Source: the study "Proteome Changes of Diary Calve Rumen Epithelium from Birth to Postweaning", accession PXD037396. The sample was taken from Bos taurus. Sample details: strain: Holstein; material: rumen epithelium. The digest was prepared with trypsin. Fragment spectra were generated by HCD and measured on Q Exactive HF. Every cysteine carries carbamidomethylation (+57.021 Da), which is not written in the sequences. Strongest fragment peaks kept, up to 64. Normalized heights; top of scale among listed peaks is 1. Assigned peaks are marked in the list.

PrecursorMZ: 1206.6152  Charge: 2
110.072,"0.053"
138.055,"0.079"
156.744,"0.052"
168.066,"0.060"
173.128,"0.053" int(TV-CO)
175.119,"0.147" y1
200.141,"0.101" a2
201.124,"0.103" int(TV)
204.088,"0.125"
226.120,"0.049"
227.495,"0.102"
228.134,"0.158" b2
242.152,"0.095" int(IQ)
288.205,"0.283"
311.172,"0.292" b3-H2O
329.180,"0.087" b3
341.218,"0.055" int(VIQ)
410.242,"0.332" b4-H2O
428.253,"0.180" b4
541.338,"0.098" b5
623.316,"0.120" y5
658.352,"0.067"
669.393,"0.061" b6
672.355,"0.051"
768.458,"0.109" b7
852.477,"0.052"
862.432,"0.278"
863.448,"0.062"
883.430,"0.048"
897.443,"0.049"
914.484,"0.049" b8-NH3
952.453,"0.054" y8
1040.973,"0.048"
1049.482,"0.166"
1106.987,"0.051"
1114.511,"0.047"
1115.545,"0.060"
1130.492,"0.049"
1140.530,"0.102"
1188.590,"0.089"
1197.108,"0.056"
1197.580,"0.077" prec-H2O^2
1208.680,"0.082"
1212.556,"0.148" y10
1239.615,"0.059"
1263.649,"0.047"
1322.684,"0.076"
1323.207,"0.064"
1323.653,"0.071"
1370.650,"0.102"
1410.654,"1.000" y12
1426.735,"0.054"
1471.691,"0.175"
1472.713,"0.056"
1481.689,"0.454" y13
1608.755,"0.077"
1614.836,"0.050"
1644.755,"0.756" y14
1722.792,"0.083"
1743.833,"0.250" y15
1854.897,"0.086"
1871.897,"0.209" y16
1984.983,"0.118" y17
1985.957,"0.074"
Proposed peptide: NLTVIQVYAPTPYAEEGEVYR
Certainty: firm, 99%
Elemental formula: C110H166N26O35
Theoretical neutral mass: 2411.2009 Da
Bond coverage: 12 of 20
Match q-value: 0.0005
Source protein: Craniofacial development protein 2 (CFDP2, O02751)
Protein positions: 339-359
Species: Bos taurus
Specificity: one end was not made by the enzyme
Order not fixed by the main ion series: N1-L2, P10-T11, P12-Y13, A14-E16, G17-Y20